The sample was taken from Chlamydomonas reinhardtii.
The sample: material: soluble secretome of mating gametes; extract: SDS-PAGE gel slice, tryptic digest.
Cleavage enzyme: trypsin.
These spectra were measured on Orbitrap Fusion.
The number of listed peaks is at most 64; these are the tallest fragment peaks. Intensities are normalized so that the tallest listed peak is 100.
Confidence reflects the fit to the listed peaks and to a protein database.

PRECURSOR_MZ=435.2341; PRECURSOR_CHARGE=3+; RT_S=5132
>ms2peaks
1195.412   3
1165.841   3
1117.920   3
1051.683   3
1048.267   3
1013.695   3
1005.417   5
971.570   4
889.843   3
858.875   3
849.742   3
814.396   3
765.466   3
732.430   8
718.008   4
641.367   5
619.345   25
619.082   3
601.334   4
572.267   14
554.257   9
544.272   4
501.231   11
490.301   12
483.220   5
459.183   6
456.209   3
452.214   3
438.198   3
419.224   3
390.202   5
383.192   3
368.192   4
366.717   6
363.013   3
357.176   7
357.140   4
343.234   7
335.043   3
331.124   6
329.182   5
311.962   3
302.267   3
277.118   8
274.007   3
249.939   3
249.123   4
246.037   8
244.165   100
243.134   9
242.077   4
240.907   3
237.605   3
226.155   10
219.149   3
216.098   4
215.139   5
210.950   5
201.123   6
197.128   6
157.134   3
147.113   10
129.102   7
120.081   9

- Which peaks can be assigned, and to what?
  y1 147.113, y2 244.165, y3 343.234, y4 490.301, y5 619.345, y6 732.430, y6++ 366.717, b4 357.176, b6 501.231, b7 572.267, b9 814.396, y1-H2O 129.102, y2-H2O 226.155, y5-H2O 601.334, b6-H2O 483.220, b7-H2O 554.257, a4 329.182, a7 544.272, internal-VP 197.128, internal-LE-CO 215.139, internal-SGA 216.098, internal-LE 243.134, internal-EF-CO 249.123, internal-EF 277.118, internal-GADS 331.124, internal-LEF 390.202, imm(F) 120.081

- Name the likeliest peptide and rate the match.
  LGADSGALEFVPK
Confidence: 0.99